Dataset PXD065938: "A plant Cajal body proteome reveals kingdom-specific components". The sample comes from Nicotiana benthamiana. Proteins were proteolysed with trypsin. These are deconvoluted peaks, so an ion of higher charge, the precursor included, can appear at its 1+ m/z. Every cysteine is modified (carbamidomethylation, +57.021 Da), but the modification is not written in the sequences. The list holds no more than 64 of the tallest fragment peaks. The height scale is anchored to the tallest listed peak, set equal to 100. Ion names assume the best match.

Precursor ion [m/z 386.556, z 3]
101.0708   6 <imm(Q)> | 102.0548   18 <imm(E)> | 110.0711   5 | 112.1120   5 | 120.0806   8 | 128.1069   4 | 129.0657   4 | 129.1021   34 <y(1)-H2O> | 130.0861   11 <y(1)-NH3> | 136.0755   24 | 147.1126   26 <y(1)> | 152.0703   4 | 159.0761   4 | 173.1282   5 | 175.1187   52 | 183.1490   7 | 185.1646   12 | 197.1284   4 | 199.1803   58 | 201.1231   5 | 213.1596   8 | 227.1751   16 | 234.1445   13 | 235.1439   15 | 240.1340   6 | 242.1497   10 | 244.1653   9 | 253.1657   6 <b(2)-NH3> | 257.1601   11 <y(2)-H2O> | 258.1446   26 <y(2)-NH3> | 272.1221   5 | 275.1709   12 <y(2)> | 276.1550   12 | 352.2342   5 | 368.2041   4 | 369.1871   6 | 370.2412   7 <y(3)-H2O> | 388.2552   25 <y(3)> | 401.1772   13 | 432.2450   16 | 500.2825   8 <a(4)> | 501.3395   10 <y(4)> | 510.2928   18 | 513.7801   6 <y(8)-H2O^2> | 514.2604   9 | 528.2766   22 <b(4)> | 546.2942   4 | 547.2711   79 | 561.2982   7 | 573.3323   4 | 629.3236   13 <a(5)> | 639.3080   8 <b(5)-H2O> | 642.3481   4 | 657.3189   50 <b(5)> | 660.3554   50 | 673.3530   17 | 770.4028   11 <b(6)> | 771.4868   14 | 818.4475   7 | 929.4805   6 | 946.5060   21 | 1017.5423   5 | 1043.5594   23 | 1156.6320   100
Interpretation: IREEEIIQK
Chance of being right: 99%
Not ruled out: n/a
PTMs: none
Measured neutral mass: 1156.646 Da
Order not fixed by the main ion series: I1-E4